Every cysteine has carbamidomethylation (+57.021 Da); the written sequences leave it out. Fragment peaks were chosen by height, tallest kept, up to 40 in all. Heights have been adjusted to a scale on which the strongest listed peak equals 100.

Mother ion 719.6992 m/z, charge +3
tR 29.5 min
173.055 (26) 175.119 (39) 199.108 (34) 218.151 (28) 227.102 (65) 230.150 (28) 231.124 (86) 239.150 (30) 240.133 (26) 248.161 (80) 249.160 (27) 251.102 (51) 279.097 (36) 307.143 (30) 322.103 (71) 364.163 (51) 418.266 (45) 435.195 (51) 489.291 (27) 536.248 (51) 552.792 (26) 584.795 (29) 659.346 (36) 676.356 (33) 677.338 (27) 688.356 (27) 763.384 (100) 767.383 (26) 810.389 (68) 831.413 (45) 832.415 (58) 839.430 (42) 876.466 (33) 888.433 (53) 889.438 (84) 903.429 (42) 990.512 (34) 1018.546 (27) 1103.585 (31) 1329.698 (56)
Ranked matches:
#1 (carb)-DYIQKHPELNISEEGITK | 99%
Theoretical neutral mass: 2156.0750 Da; Mass error: +0.4 ppm; Share of listed intensity explained: 36%; Bond coverage: 9 of 17
Peak identities:
| m/z | ion |
|---|---|
| 248.16 | y2 |
| 418.27 | y4 |
| 676.36 | y6 |
| 763.38 | y7 |
| 876.47 | y8 |
| 990.51 | y9 |
| 1103.59 | y10 |
| 1329.70 | y12 |
| 322.10 | b2 |
| 230.15 | y2-H2O |
| 810.39 | b6-H2O |
| 364.16 | internal HPE |

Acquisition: The analysed material came from Homo sapiens. Recorded for this sample: material: lung tissue; clinical group: lung squamous cell carcinoma tumor; method: label-free LC-MS/MS, Q Exactive, basic reversed-phase fractionation; fraction: bRPLC fraction 11. Protein cleavage by trypsin. Which fragmentation method? HCD.